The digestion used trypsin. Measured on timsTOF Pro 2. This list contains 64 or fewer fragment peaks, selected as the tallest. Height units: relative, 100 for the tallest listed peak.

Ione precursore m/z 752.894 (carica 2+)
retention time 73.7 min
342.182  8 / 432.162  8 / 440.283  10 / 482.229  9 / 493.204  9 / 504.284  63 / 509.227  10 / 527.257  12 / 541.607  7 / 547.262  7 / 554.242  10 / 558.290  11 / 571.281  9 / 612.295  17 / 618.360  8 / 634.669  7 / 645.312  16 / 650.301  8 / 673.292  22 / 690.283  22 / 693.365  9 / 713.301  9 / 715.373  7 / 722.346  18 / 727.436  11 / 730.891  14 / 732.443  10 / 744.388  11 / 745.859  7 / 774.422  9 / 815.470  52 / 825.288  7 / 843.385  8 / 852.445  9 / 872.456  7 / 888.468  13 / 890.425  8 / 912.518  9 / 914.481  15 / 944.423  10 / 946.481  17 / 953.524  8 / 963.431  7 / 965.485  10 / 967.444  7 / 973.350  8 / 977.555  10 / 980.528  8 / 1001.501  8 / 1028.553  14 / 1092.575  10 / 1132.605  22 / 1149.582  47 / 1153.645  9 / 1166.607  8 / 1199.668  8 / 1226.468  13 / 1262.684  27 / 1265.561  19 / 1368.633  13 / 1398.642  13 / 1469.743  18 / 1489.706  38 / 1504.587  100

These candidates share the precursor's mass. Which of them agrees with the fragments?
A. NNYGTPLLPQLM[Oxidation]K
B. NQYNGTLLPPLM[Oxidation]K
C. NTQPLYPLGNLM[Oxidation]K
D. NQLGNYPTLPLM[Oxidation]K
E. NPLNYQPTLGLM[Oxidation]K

(D)
b and y ion matches: 0 for A, 3 for B, 0 for C, 6 for D and 0 for E.

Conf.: 99%
Identified fragments: y4 = 504.284, y7 = 815.470, y9 = 1092.575, y11 = 1262.684, b5 = 527.257, b9 = 1001.501, y4-64 = 440.283, b6-17 = 673.292, precursor-17^2 = 744.388